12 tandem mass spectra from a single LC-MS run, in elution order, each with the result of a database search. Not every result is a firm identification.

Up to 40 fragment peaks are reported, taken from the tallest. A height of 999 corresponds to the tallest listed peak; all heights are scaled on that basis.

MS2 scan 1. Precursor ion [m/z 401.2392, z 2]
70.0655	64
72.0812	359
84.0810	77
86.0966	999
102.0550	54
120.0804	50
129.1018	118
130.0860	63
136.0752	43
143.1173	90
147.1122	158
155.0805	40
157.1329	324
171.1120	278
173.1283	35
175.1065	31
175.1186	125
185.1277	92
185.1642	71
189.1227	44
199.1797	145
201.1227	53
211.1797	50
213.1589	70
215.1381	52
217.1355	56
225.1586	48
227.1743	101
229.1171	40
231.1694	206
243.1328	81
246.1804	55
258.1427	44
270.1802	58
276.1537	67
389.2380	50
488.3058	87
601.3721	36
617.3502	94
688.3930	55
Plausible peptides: {"LLQ[Deamidated]IADK": 0.40, "LADIIEK": 0.25}
Another sequence also explains some of the peaks.
Explained peaks, taking the likeliest candidate: 84.08 = imm(K-NH3), 86.10 = imm(L/I), 129.10 = y1-H2O, 130.09 = y1-NH3, 147.11 = y1, 199.18 = a2, 227.17 = b2, 688.39 = y6

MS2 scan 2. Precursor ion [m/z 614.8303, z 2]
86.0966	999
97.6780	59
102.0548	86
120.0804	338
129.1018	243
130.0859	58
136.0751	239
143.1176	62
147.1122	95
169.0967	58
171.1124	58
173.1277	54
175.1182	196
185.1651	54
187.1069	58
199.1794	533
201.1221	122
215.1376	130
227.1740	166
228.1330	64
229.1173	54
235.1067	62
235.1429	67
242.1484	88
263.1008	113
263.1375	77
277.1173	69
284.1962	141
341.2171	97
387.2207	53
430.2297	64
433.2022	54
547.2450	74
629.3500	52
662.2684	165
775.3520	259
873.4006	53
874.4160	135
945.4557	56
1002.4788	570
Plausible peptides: {"IIGAVLNDEQ[Deamidated]R": 0.50, "IIGAVLN[Deamidated]DEQR": 0.45}
The peaks do not settle the modification site.
Explained peaks, taking the likeliest candidate: 86.10 = imm(L/I), 102.05 = imm(E), 143.12 = internal IG-CO, 171.11 = internal IG, 175.12 = y1, 199.18 = a2, 227.17 = b2, 228.13 = internal LN, 242.15 = internal IGA, 284.20 = b3, 341.22 = internal IGAV, 433.20 = y3, 662.27 = y5, 775.35 = y6, 874.42 = y7, 945.46 = y8, 1002.48 = y9

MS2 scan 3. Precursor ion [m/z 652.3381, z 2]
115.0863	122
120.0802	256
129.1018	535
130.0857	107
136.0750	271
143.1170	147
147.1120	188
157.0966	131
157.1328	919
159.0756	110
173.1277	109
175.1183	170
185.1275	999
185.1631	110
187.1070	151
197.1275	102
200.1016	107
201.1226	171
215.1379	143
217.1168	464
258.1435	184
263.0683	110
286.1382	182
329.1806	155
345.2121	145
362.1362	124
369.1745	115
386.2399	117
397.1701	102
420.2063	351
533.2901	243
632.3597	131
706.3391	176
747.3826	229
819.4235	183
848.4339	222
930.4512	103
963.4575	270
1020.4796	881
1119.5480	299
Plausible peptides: {"ALVGDTDVISGEK": 0.99}
Error: -3.9 ppm
Matched intensity: 62%
Explained peaks: 129.10 = y1-H2O, 130.09 = y1-NH3, 147.11 = y1, 157.10 = internal VG, 157.13 = a2, 173.13 = internal IS-CO, 185.13 = b2, 201.12 = internal IS, 258.14 = y2-H2O, 420.21 = y4, 533.29 = y5, 632.36 = y6, 747.38 = y7, 848.43 = y8, 963.46 = y9, 1020.48 = y10, 1119.55 = y11

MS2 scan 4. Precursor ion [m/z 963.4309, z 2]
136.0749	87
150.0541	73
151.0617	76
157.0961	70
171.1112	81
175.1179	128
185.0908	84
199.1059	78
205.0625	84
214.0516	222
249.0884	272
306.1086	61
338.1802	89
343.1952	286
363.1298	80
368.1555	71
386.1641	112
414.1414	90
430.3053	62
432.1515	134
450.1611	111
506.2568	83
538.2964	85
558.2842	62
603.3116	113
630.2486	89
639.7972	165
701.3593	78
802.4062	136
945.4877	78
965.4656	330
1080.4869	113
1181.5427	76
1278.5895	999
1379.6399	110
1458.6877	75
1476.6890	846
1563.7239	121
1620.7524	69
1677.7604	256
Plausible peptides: {"TM[Oxidation]GGSPTPTDYTYTVYR": 0.99}
Error: -2.1 ppm
Matched intensity: 79%
Explained peaks: 136.07 = imm(Y), 171.11 = internal PT-CO, 175.12 = y1, 185.09 = b2-CH4SO, 199.11 = internal PT, 205.06 = internal M[Oxidation]G, 249.09 = b2, 306.11 = b3, 338.18 = y2, 363.13 = b4, 386.16 = b5-CH4SO, 432.15 = b5-H2O, 450.16 = b5, 538.30 = y4, 630.25 = b7-H2O, 639.80 = y10 2+, 701.36 = y5, 802.41 = y6, 965.47 = y7, 1080.49 = y8, 1181.54 = y9, 1278.59 = y10, 1379.64 = y11, 1458.69 = y12-H2O, 1476.69 = y12, 1563.72 = y13, 1620.75 = y14, 1677.76 = y15

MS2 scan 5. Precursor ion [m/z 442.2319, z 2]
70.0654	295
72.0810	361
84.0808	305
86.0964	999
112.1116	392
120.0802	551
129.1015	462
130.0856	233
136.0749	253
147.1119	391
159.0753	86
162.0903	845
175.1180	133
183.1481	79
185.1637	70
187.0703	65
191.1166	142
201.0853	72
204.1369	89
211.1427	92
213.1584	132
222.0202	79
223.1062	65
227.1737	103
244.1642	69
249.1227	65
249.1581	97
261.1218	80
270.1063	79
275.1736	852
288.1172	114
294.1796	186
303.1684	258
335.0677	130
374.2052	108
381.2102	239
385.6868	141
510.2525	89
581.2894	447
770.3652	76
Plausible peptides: none found

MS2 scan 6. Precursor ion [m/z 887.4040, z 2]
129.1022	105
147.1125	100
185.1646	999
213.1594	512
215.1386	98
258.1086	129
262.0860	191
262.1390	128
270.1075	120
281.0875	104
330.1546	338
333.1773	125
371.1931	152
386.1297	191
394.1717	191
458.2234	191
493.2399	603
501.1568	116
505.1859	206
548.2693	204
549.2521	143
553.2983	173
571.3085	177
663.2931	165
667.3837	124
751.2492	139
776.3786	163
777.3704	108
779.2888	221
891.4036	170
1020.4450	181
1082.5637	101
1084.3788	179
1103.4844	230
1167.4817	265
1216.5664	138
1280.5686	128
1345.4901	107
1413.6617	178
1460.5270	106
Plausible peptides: {"M[Oxidation]NVDTDTQYAFTRPV": 0.65}
Explained peaks: 215.14 = y2, 262.09 = b2, 1082.56 = y9, 1413.66 = y12

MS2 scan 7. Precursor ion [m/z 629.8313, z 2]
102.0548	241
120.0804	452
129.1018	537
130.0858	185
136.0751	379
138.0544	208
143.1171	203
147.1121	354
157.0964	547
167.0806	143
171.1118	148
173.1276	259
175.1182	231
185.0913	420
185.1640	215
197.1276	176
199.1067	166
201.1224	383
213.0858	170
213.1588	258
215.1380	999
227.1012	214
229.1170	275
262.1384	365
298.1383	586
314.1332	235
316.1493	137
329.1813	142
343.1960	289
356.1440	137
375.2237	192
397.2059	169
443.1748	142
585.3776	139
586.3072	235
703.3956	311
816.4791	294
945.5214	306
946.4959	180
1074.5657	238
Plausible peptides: {"SPEELTNIIDK": 0.99}
Error: +2.2 ppm
Matched intensity: 47%
Explained peaks: 102.05 = imm(E), 129.10 = y1-H2O, 130.09 = y1-NH3, 147.11 = y1, 157.10 = a2, 167.08 = b2-H2O, 185.09 = b2, 262.14 = y2, 314.13 = b3, 329.18 = internal LTN, 343.20 = y6-H2O 2+, 356.14 = internal PEE, 375.22 = y3, 443.17 = b4, 586.31 = y10 2+, 703.40 = y6, 816.48 = y7, 945.52 = y8, 1074.57 = y9

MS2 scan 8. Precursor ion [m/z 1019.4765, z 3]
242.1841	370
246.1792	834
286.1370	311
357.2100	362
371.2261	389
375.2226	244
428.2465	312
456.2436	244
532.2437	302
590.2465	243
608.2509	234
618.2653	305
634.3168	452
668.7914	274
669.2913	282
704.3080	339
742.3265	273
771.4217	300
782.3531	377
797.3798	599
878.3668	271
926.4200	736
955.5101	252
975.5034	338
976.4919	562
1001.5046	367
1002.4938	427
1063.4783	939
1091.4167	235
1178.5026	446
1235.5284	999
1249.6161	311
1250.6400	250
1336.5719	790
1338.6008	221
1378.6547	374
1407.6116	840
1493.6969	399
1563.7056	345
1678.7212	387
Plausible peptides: {"IKEGLTETTFEEDGVATGN[Deamidated]HEYC[Carbamidomethyl]VEVK": 0.98}
Error: +3.5 ppm
Matched intensity: 76%
Explained peaks: 242.18 = b2, 246.18 = y2, 357.21 = y3-H2O, 371.23 = b3, 375.22 = y3, 428.25 = b4, 532.24 = y8 2+, 618.27 = y10 2+, 634.32 = y5, 668.79 = y11 2+, 669.29 = y11 2+ isotope, 704.31 = y12 2+, 771.42 = b7, 782.35 = y14 2+, 797.38 = y6, 926.42 = y7, 955.51 = b9-H2O, 1063.48 = y8, 1178.50 = y9, 1235.53 = y10, 1249.62 = b11, 1336.57 = y11, 1378.65 = b12, 1407.61 = y12, 1493.70 = b13, 1563.71 = y14, 1678.72 = y15

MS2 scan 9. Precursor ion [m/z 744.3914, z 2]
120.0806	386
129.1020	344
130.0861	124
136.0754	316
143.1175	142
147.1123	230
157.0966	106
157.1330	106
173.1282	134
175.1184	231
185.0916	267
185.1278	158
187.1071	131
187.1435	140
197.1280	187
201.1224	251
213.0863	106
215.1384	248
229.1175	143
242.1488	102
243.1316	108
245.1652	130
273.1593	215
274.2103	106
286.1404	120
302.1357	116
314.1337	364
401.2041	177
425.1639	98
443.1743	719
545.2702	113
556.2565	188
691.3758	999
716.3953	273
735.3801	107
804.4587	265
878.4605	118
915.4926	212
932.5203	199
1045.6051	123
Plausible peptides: {"[Delta:H(2)C(2)]-TGEEIQIPAGYGVK": 0.85}
Error: +1.0 ppm
Matched intensity: 62%
Explained peaks: 129.10 = y1-H2O, 130.09 = y1-NH3, 136.08 = imm(Y), 147.11 = y1, 157.10 = a2, 185.09 = b2, 215.14 = internal EI-CO, 242.15 = internal IQ, 243.13 = internal EI, 286.14 = a3, 314.13 = b3, 425.16 = b4-H2O, 443.17 = b4, 545.27 = internal PAGYGV, 556.26 = b5, 691.38 = y7, 735.38 = prec-H2O 2+, 804.46 = y8, 915.49 = y9-NH3, 932.52 = y9, 1045.61 = y10

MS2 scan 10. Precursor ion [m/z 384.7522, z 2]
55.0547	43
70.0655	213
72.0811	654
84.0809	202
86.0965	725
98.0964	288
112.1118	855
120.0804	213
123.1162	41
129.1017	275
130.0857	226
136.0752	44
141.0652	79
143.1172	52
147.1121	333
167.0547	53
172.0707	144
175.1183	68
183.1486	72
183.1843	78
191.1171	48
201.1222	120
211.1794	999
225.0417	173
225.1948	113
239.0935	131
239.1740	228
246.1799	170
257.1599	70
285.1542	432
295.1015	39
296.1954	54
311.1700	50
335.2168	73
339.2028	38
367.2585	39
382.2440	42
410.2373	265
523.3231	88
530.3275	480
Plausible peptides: {"[Delta:H(2)C(2)]-VIGNLVK": 0.85}
Error: -0.9 ppm
Matched intensity: 67%
Explained peaks: 72.08 = imm(V), 84.08 = imm(K-NH3), 86.10 = imm(L/I), 98.10 = a1, 129.10 = y1-H2O, 130.09 = y1-NH3, 147.11 = y1, 172.07 = internal GN, 211.18 = a2, 239.17 = b2, 246.18 = y2, 285.15 = internal IGN, 296.20 = b3, 382.24 = a4, 410.24 = b4, 523.32 = b5, 530.33 = y5

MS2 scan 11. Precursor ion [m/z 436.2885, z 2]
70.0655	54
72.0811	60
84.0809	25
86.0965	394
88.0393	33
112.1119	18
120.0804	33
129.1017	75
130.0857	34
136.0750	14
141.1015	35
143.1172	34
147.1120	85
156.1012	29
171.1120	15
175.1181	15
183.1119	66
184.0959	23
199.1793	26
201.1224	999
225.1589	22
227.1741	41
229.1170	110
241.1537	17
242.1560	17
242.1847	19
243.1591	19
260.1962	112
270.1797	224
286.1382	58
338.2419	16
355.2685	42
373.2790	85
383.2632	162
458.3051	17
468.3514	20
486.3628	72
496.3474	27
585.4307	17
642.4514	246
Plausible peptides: {"DLGVILLK via the M+1 peak": 0.99}
Matched intensity: 88%
Explained peaks: 72.08 = imm(V), 84.08 = imm(K-NH3), 86.10 = imm(L/I), 88.04 = a1, 129.10 = y1-H2O, 130.09 = y1-NH3, 143.12 = internal LG-CO, 147.11 = y1, 171.11 = internal LG, 199.18 = internal IL-CO, 201.12 = a2, 227.17 = internal IL, 229.12 = b2, 242.18 = y2-H2O, 260.20 = y2, 270.18 = internal LGV, 286.14 = b3, 355.27 = y3-H2O, 373.28 = y3, 383.26 = internal LGVI, 468.35 = y4-H2O, 486.36 = y4, 585.43 = y5, 642.45 = y6

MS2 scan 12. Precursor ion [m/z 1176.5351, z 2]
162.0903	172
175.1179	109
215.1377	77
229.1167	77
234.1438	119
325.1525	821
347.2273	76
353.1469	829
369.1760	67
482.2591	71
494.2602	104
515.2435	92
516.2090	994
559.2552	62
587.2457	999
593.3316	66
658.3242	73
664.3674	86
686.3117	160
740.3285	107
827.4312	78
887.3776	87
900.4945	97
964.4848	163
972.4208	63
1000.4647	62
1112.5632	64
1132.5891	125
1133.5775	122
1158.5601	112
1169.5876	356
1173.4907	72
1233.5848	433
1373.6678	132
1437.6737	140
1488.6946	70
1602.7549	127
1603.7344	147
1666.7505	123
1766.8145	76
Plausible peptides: {"[Delta:H(2)C(2)]-YYYAVNDGFPGDHYAVM[Oxidation]ISK": 0.90}
Error: -0.5 ppm
Matched intensity: 80%
Explained peaks: 162.09 = a1, 234.14 = y2, 325.15 = a2, 347.23 = y3, 353.15 = b2, 494.26 = y4, 516.21 = b3, 559.26 = a4, 587.25 = b4, 593.33 = y5, 658.32 = a5, 664.37 = y6, 686.31 = b5, 827.43 = y7, 900.49 = y8-CH4SO, 964.48 = y8, 1000.46 = y18 2+, 1169.59 = y11-CH4SO, 1233.58 = y11, 1437.67 = y13, 1488.69 = y14-CH4SO, 1602.75 = y15-CH4SO, 1666.75 = y15

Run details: Digest: trypsin. MS2 spectra: HCD, acquired on Q Exactive Plus.